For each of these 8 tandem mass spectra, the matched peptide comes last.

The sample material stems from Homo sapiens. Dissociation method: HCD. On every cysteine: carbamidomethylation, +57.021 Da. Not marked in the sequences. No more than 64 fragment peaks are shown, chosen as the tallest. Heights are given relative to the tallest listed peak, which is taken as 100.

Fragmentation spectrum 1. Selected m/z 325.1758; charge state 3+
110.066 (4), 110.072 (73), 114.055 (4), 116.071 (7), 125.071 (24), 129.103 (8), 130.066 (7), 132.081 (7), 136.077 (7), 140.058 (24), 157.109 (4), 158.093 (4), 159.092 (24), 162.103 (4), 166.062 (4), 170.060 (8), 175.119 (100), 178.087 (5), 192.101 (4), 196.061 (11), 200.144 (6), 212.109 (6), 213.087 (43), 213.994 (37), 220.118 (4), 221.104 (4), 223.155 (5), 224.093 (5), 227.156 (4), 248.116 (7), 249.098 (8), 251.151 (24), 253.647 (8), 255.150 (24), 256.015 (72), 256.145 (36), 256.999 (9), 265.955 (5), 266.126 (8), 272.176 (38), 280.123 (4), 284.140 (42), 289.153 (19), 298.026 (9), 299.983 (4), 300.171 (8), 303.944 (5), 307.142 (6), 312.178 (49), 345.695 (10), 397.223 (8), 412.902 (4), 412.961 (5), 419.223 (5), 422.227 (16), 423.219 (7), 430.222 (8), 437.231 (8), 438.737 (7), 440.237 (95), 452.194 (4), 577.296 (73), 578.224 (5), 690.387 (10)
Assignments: 110.072 [H immonium], 157.109 [y1-H2O], 158.093 [y1-NH3], 159.092 [W immonium], 175.119 [y1], 212.109 [y3-NH3++], 223.155 [int LH-CO], 251.151 [int LH], 256.145 [a2], 266.126 [b2-H2O], 272.176 [int WL-CO], 284.140 [b2], 289.153 [y4++], 300.171 [int WL], 312.178 [y2], 345.695 [y5++], 397.223 [b3], 422.227 [y3-H2O], 430.222 [y6-NH3++], 437.231 [int WLH], 438.737 [y6++], 440.237 [y3], 577.296 [y4], 690.387 [y5]
Peptide: PWLHQHR [very high]
Precursor mass error: +1.4 ppm
Share of listed intensity explained: 61%

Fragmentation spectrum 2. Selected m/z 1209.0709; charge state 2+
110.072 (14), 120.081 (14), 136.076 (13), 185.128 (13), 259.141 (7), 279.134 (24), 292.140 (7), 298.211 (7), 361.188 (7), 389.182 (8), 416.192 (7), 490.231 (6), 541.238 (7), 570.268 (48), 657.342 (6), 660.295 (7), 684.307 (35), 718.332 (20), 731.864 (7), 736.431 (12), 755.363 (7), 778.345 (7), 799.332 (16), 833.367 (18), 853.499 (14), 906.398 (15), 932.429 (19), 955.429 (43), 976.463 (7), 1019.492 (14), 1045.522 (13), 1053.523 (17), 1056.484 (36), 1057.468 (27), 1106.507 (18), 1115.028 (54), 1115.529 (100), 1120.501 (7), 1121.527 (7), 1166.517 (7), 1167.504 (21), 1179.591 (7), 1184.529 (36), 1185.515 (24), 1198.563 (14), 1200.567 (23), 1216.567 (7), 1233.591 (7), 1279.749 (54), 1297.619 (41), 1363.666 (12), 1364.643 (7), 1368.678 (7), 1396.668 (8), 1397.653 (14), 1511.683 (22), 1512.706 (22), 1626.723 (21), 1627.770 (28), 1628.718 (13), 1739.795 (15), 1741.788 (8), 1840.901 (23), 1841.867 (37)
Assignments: 110.072 [H immonium], 120.081 [F immonium], 136.076 [Y immonium], 279.134 [y2], 292.140 [int PGH], 389.182 [int PSGF], 416.192 [y3], 490.231 [int PSGFT], 570.268 [y5], 660.295 [b7-H2O], 684.307 [y6], 799.332 [y7], 955.429 [y9], 1056.484 [y10], 1106.507 [y21-NH3++], 1115.028 [y21++], 1115.529 [y21++ iso1], 1120.501 [b11], 1166.517 [y11-H2O], 1167.504 [y11-NH3], 1184.529 [y11], 1200.567 [p-NH3++], 1233.591 [b12], 1297.619 [y12], 1396.668 [y13], 1511.683 [y14], 1626.723 [y15], 1739.795 [y16], 1840.901 [y17]
Peptide: STPSGFTLDDVIQTGVDNPGHPY [very high]
Precursor mass error: +3.7 ppm
Share of listed intensity explained: 57%

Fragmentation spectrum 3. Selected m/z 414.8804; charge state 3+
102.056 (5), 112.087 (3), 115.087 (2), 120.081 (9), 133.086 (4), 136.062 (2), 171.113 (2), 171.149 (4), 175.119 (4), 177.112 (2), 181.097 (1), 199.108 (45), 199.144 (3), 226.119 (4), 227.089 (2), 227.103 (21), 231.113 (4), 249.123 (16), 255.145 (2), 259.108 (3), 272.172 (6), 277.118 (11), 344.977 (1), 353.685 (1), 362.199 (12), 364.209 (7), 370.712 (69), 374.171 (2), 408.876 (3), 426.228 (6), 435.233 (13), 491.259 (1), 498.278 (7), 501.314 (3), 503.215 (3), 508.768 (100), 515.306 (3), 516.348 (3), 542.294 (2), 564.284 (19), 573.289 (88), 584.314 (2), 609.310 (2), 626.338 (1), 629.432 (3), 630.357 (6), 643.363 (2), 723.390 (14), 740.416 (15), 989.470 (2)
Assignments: 102.056 [E immonium], 112.087 [R-NH3 immonium], 120.081 [F immonium], 175.119 [y1], 199.108 [a2], 226.119 [int PQ], 227.103 [b2], 249.123 [int EF-CO], 255.145 [y2-NH3], 259.108 [int EF-H2O], 272.172 [y2], 277.118 [int EF], 362.199 [y6-NH3++], 370.712 [y6++], 374.171 [b3], 408.876 [p-H2O+++], 426.228 [y7-H2O++], 435.233 [y7++], 498.278 [y4-NH3], 503.215 [b4], 508.768 [y8++], 515.306 [y4], 564.284 [y9-H2O++], 573.289 [y9++], 626.338 [y5-NH3], 643.363 [y5], 723.390 [y6-NH3], 740.416 [y6]
Peptide: PEFEPQSRPR [very high]
Precursor mass error: +3.3 ppm
Share of listed intensity explained: 90%

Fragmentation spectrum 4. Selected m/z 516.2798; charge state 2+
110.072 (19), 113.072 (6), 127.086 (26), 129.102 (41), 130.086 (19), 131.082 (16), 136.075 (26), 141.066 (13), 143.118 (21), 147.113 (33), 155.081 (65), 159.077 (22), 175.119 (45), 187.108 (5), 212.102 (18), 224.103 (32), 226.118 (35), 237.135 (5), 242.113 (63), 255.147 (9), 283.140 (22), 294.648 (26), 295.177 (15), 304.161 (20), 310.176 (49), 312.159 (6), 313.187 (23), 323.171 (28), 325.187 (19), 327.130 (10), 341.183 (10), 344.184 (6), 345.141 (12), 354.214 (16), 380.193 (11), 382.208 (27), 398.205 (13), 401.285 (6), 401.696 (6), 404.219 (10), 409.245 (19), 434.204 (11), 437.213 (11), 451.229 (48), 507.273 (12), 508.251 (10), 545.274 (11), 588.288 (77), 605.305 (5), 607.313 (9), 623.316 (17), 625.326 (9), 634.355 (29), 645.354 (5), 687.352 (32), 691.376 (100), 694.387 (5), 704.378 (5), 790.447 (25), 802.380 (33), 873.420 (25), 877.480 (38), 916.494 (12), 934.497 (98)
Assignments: 127.086 [a2], 129.102 [y1-H2O], 130.086 [y1-NH3], 136.075 [Y immonium], 147.113 [y1], 155.081 [b2], 187.108 [int SV], 224.103 [b3-H2O], 226.118 [int PQ], 242.113 [b3], 283.140 [int GPQ], 310.176 [y2], 313.187 [a4], 323.171 [b4-H2O], 325.187 [int PQV], 341.183 [b4], 380.193 [b5-H2O], 382.208 [int VGPQ], 398.205 [b5], 409.245 [y3], 507.273 [p-H2O++], 605.305 [b7-H2O], 623.316 [b7], 634.355 [y5], 691.376 [y6], 704.378 [b8-H2O], 790.447 [y7], 877.480 [y8], 916.494 [y9-H2O], 934.497 [y9]
Peptide: PGSVGPQVYK [very high]
Precursor mass error: +0.3 ppm
Share of listed intensity explained: 61%

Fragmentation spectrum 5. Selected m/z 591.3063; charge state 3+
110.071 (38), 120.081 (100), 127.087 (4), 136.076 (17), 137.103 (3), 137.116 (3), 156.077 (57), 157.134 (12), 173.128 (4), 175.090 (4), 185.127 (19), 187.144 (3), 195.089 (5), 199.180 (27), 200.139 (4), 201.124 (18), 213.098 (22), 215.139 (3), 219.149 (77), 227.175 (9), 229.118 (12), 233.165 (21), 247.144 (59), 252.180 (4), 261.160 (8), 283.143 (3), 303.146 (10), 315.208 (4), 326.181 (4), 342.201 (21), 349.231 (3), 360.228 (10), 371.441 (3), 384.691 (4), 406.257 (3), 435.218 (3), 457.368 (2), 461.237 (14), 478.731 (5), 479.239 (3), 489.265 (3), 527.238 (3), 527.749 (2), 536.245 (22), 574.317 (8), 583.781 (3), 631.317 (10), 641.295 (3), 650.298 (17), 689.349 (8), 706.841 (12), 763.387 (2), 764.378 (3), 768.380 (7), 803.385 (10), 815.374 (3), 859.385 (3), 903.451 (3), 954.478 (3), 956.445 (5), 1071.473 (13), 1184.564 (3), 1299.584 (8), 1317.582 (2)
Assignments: 110.071 [H immonium], 120.081 [F immonium], 156.077 [y1], 195.089 [y2-H2O], 199.180 [int LI-CO], 201.124 [int ID-CO], 213.098 [y2], 219.149 [a2], 227.175 [int LI], 229.118 [int ID], 233.165 [int FL-CO], 247.144 [b2], 261.160 [int FL], 326.181 [y3], 342.201 [int LID], 360.228 [b3], 384.691 [y7++], 435.218 [y8++], 478.731 [y9++], 527.238 [y10-H2O++], 536.245 [y10++], 583.781 [y11-H2O++], 631.317 [y6], 641.295 [y12-H2O++], 650.298 [y12++], 706.841 [y13++], 763.387 [y14++], 768.380 [y7], 956.445 [y9], 1071.473 [y10], 1184.564 [y11], 1299.584 [y12]
Peptide: VFLIDLN(+0.98)STHGTFLGH [very high]
Precursor mass error: +1.7 ppm
Share of listed intensity explained: 78%

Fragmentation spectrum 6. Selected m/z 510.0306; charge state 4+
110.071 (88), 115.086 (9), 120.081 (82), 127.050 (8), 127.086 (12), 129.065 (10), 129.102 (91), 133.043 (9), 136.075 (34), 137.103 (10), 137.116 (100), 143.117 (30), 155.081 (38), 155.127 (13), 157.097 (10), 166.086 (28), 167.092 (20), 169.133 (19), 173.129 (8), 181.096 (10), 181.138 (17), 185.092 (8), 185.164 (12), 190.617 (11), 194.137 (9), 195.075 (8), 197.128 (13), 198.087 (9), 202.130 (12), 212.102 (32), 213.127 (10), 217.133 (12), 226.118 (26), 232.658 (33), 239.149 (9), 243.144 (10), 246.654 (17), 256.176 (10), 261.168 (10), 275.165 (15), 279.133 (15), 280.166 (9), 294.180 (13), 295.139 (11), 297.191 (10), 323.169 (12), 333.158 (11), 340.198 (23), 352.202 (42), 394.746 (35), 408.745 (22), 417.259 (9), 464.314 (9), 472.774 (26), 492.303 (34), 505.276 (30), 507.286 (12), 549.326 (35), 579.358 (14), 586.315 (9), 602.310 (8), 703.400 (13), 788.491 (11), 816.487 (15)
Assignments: 110.071 [H immonium], 120.081 [b2-NH3++], 166.086 [y1], 212.102 [int GPG], 239.149 [b2-NH3], 246.654 [b4++], 256.176 [b2], 275.165 [b5++], 294.180 [y2], 340.198 [int NKP], 352.202 [b7++], 408.745 [b8++], 472.774 [b9++], 492.303 [b4], 505.276 [y4], 507.286 [b10-H2O++], 549.326 [b5], 586.315 [b12-H2O++], 602.310 [y11-H2O++], 703.400 [b7], 788.491 [a8], 816.487 [b8]
Peptide: VRVHGPGIQSGTTNKPNKF [very high]
Precursor mass error: +0.9 ppm
Share of listed intensity explained: 43%

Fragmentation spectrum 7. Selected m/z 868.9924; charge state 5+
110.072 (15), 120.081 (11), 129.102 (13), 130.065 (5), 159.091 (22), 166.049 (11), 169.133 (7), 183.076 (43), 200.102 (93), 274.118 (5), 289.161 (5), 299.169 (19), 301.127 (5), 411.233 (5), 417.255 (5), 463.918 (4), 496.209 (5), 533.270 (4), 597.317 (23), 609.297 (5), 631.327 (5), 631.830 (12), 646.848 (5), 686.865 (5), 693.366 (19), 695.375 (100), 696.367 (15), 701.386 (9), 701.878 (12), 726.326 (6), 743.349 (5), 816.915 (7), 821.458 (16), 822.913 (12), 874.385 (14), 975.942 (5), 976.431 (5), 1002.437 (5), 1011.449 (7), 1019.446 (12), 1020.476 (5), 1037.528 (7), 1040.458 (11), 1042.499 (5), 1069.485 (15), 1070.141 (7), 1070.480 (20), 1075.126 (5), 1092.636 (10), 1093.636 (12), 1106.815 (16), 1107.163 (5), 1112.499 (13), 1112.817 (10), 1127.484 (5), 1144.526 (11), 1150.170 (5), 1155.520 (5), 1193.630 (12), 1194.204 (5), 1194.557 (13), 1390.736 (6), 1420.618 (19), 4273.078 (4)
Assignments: 110.072 [H immonium], 120.081 [F immonium], 129.102 [y1-H2O], 159.091 [W immonium], 200.102 [b2], 274.118 [int SW], 301.127 [int WN], 411.233 [y6++], 417.255 [y3], 463.918 [y12+++], 597.317 [y10++], 646.848 [y11++], 686.865 [y12-NH3++], 693.366 [y5], 695.375 [y12++], 816.915 [y14++], 821.458 [y6], 1037.528 [y8], 1193.630 [y10]
Peptide: (+43.01)-VGSWNMLESAAHPGWFICTSCNCNEPVGVTDKFENRK [high]
Precursor mass error: -0.9 ppm
Share of listed intensity explained: 46%

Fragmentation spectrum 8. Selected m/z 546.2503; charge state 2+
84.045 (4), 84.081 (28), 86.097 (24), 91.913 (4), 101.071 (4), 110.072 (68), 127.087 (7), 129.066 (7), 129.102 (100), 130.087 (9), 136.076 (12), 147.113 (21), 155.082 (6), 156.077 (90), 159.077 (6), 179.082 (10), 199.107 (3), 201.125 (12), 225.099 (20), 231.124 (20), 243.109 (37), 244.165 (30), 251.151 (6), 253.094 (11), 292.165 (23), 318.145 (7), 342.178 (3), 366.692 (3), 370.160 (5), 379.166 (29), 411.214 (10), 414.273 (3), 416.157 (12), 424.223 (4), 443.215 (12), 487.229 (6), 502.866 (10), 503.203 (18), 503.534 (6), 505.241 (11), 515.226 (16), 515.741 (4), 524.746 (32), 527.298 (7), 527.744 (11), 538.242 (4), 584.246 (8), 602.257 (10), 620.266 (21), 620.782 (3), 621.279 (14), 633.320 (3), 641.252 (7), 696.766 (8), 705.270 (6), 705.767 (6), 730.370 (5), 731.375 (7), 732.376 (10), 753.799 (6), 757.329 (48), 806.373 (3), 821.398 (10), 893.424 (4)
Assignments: 84.081 [K-NH3 immonium], 110.072 [H immonium], 136.076 [Y immonium], 156.077 [y1], 179.082 [a1], 225.099 [y2-H2O], 243.109 [y2], 253.094 [int HD], 318.145 [b2-NH3], 342.178 [y3], 370.160 [y6-H2O++], 379.166 [y6++], 416.157 [int HDY], 443.215 [y7++], 487.229 [y4-H2O], 505.241 [y4], 515.226 [int HDYV], 602.257 [y5-H2O], 620.266 [y5], 757.329 [y6]
Peptide: (+43.01)-YKHDYVSH [very high]
Precursor mass error: +2.6 ppm
Share of listed intensity explained: 48%